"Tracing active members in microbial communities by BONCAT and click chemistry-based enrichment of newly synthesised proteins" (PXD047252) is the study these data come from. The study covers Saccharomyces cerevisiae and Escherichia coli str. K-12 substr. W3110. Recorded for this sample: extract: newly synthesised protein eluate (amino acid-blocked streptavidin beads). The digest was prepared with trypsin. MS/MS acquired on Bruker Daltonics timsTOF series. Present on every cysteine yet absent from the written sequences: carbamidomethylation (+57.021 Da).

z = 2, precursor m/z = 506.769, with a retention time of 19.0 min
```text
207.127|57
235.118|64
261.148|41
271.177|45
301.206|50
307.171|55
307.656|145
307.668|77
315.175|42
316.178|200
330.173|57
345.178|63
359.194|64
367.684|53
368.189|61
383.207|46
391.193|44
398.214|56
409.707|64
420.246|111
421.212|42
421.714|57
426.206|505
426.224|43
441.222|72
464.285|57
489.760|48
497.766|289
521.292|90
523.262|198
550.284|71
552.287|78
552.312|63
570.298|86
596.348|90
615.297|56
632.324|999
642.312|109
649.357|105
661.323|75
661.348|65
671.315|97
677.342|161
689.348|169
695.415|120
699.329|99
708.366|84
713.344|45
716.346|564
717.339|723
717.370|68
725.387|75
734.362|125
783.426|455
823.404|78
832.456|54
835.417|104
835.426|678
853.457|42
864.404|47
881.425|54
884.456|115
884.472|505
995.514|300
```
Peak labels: 570.30 -> y5; 783.43 -> y7 +GR; 884.47 -> y8 +T; 677.34 -> b6; 734.36 -> b7 +G; 367.68 -> b7++; 881.43 -> b8 +F; 441.22 -> b8++; 426.21 -> b4-NH3; 523.26 -> b5-NH3; 330.17 -> b6-H2O++; 716.35 -> b7-H2O; 717.34 -> b7-NH3; 864.40 -> b8-NH3; 497.77 -> precursor-H2O++; 235.12 -> PH internal; 315.18 -> TGR internal
Proposed peptide: QTGRPHGFL
Reliability: 99%
Modified residues: none | Chemical formula: C45H69N15O12 | Calculated mass: 1011.5250 Da | Matched intensity: 43% | Cleavages seen: 6 of 8 | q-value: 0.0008 | Organism: Escherichia coli | Cleavage: one end was not made by the enzyme